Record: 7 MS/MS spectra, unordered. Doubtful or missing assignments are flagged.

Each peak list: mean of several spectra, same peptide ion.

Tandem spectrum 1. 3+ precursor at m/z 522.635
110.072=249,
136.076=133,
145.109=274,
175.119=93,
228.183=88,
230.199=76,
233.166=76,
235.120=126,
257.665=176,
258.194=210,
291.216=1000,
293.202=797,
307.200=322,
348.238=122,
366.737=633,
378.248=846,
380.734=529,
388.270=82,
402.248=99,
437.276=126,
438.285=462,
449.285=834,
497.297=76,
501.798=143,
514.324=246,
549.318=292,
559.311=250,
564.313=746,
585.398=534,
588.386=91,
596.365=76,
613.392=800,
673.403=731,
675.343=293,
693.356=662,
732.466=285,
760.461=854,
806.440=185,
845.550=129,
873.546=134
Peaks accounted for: 145.109 is cleaved tag | 257.665 is b3++ | 291.216 is y1 | 307.200 is b4++ | 378.248 is y2 | 380.734 is b5++ | 437.276 is b6++ | 449.285 is y3 | 497.297 is b3-NH3 | 501.798 is b7++ | 514.324 is b3 | 559.311 is b8++ | 564.313 is y4 | 585.398 is a4 | 596.365 is b4-NH3 | 613.392 is b4 | 675.343 is y5-H2O | 693.356 is y5 | 732.466 is a5 | 760.461 is b5 | 806.440 is y6 | 845.550 is a6 | 873.546 is b6
Top candidate: [iTRAQ4plex]-RVNVFIEDASK[iTRAQ4plex], secure, 99%
PTMs: an iTRAQ 4-plex tag on the N-terminus and an iTRAQ 4-plex tag on K11
Backbone bonds with an ion: 8 of 10

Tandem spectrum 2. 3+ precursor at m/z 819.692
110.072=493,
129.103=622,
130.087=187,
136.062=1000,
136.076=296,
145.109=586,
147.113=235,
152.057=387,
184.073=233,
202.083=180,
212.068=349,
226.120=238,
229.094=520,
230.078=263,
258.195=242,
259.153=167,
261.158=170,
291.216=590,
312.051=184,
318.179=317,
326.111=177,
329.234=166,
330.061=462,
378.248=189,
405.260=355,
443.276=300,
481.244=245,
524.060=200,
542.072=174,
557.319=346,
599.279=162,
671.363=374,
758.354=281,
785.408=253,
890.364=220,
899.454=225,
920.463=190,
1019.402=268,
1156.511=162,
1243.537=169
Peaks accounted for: 145.109 is cleaved tag | 259.153 is b1 | 291.216 is y1 | 405.260 is y2 | 890.364 is b6 | 920.463 is y7 | 1019.402 is b7
Top candidate: [iTRAQ4plex]-NC[Carbamidomethyl]QNNDEMSTQANSNAENK[iTRAQ4plex], probable, 90%
PTMs: an iTRAQ 4-plex tag on the N-terminus, carbamidomethylation on C2 and an iTRAQ 4-plex tag on K19
Backbone bonds with an ion: 6 of 18

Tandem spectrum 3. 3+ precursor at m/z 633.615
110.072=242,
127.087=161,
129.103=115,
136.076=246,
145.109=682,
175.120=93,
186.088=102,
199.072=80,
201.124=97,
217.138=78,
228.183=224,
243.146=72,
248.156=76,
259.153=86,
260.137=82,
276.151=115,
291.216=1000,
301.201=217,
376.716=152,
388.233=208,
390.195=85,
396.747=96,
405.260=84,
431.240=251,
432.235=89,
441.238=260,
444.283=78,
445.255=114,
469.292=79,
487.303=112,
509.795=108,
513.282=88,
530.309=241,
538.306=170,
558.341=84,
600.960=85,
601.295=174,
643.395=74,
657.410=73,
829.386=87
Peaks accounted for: 145.109 is cleaved tag | 248.156 is a1 | 276.151 is b1 | 291.216 is y1 | 376.716 is y5++ | 432.235 is y6-H2O++ | 441.238 is y6++ | 600.960 is parent-H3PO4+++ | 601.295 is parent-H3PO4+++ isotope
Top candidate: [iTRAQ4plex]-MLS[Phospho]ESMDESSMRK[iTRAQ4plex], outside chance, 35% or [iTRAQ4plex]-MLSES[Phospho]MDESSMRK[iTRAQ4plex], outside chance, 30% or [iTRAQ4plex]-MLSESMDES[Phospho]SMRK[iTRAQ4plex], outside chance, 10% or [iTRAQ4plex]-MLSESMDESS[Phospho]MRK[iTRAQ4plex], outside chance, 5%

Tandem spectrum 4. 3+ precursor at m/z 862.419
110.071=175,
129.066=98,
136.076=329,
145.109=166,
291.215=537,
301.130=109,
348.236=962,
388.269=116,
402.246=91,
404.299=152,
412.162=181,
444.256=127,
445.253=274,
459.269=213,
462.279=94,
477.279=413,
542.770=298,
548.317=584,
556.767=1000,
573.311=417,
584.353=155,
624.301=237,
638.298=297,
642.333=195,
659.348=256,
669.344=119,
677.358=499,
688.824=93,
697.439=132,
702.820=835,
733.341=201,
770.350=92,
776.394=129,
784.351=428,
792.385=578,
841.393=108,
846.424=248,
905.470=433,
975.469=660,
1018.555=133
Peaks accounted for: 110.071 is immonium H | 136.076 is immonium Y | 145.109 is cleaved tag | 291.215 is y1 | 301.130 is internal HY | 348.236 is y2 | 445.253 is b3 | 459.269 is y3-H2O | 477.279 is y3 | 548.317 is y4 | 556.767 is b8++ | 573.311 is b4 | 638.298 is b9++ | 659.348 is y5-H2O | 677.358 is y5 | 702.820 is b10++ | 733.341 is b5 | 784.351 is b11++ | 792.385 is y6 | 846.424 is b6 | 905.470 is y7 | 975.469 is b7 | 1018.555 is y8
Top candidate: [iTRAQ4plex]-TAQQC[Carbamidomethyl]LEHYEYLLDEAEGK[iTRAQ4plex], secure, 99%
PTMs: an iTRAQ 4-plex tag on the N-terminus, carbamidomethylation on C5 and an iTRAQ 4-plex tag on K19
Backbone bonds with an ion: 16 of 18

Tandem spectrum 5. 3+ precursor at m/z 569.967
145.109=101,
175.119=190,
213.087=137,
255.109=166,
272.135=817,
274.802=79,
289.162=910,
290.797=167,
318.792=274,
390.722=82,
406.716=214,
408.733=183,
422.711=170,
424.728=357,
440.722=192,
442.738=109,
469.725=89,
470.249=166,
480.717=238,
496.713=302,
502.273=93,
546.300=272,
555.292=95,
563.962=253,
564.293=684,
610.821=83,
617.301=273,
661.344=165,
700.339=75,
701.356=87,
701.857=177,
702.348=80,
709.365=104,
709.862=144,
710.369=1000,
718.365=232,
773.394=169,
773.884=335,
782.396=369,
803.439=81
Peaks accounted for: 145.109 is cleaved tag | 175.119 is y1 | 272.135 is y2-NH3 | 289.162 is y2 | 470.249 is b3-H2O | 502.273 is internal NK[iTRAQ4plex]D | 546.300 is y8++ | 563.962 is parent-H2O+++ | 564.293 is parent-NH3+++ | 610.821 is y9++ | 617.301 is b4 | 661.344 is y10++ | 700.339 is b5-H2O | 701.857 is b10-NH3++ | 702.348 is b10-NH3++ isotope | 709.365 is y11-H2O++ | 709.862 is y11-H2O++ isotope | 710.369 is b10++
Top candidate: [iTRAQ4plex]-QNTETSLNK[iTRAQ4plex]DNR, secure, 99%
PTMs: an iTRAQ 4-plex tag on the N-terminus and an iTRAQ 4-plex tag on K9
Backbone bonds with an ion: 5 of 11

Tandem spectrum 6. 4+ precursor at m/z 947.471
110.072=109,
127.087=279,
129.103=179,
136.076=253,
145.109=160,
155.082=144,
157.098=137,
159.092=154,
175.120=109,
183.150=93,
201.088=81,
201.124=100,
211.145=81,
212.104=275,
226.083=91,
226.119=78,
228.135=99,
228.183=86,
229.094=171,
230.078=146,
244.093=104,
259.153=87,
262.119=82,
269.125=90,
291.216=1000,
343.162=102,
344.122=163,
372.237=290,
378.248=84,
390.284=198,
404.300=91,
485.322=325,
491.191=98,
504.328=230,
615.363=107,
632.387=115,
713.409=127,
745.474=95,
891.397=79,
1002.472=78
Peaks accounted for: 145.109 is cleaved tag | 201.088 is internal AE | 201.124 is internal SL | 226.083 is internal EN-H2O | 228.135 is internal IN | 229.094 is internal NN | 230.078 is internal ND | 244.093 is internal EN | 259.153 is b1 | 262.119 is internal FN | 291.216 is y1 | 343.162 is internal NDI | 344.122 is internal NND | 372.237 is b2 | 390.284 is y2 | 485.322 is b3 | 491.191 is internal FNND | 504.328 is y3 | 615.363 is y4-NH3 | 632.387 is y4 | 713.409 is b5 | 745.474 is y5
Top candidate: [iTRAQ4plex]-NLINNQNNDSLLFNNDIMFSFAENDLQNVK[iTRAQ4plex], probable, 90%
PTMs: an iTRAQ 4-plex tag on the N-terminus and an iTRAQ 4-plex tag on K30
Backbone bonds with an ion: 9 of 29

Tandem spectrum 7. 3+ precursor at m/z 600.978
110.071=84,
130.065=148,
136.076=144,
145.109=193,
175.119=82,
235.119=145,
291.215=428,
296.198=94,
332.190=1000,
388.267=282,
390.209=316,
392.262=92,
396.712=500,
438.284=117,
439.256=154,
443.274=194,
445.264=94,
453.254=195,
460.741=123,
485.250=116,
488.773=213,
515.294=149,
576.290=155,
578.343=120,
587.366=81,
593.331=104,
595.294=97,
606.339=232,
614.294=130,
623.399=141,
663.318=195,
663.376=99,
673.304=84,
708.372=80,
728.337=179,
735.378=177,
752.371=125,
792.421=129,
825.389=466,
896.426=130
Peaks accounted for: 136.076 is immonium Y | 145.109 is cleaved tag | 175.119 is y1 | 332.190 is b3++ | 396.712 is b4++ | 453.254 is b5++ | 485.250 is y3 | 488.773 is b6++ | 614.294 is y4 | 663.376 is b3 | 728.337 is y5 | 792.421 is b4 | 825.389 is y6 | 896.426 is y7
Top candidate: [iTRAQ4plex]-MK[iTRAQ4plex]DEIAPNEYFR, secure, 99%
PTMs: an iTRAQ 4-plex tag on the N-terminus and an iTRAQ 4-plex tag on K2
Backbone bonds with an ion: 8 of 11

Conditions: Origin (species): Plasmodium falciparum. Fragmentation was done with HCD.